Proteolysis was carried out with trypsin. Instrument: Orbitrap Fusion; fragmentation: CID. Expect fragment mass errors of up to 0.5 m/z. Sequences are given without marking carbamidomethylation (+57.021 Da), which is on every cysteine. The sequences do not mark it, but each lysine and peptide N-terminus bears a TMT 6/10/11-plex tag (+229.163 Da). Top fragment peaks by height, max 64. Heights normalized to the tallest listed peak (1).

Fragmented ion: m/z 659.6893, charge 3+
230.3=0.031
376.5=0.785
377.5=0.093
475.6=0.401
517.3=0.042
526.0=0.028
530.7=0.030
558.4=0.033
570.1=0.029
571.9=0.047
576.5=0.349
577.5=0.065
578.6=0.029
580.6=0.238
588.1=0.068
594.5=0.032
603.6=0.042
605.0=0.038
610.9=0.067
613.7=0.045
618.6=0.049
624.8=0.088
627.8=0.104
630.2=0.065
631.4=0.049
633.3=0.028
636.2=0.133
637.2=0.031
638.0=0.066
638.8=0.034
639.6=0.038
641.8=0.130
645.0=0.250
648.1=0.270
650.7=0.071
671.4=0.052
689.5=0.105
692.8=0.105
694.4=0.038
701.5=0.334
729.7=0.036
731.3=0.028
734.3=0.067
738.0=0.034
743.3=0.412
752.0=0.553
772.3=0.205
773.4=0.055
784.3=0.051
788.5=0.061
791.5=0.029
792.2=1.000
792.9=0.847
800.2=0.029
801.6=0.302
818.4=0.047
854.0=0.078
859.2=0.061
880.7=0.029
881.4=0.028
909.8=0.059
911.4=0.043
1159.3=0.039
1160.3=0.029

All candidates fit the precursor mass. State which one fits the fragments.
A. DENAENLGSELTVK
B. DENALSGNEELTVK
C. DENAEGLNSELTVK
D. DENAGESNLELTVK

Pick B, DENALSGNEELTVK. Compare the matched b and y ions: 9 for A, 11 for B, 9 for C and 9 for D.

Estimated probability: 99%
Matched peaks: 376.5 = y1; 752.0 = b12++; 475.6 = y2; 576.5 = y3; 701.5 = b11++; 801.6 = b13++; 645.0 = b10++; 580.6 = b9++; 772.3 = b5; 636.2 = b10-H2O++; 692.8 = b11-H2O++ or b11-NH3++; 689.5 = y4; 377.5 = y1 isotope; 577.5 = y3 isotope; 773.4 = b5 isotope; 671.4 = y4-H2O; 603.6 = y9++; 558.4 = y3-H2O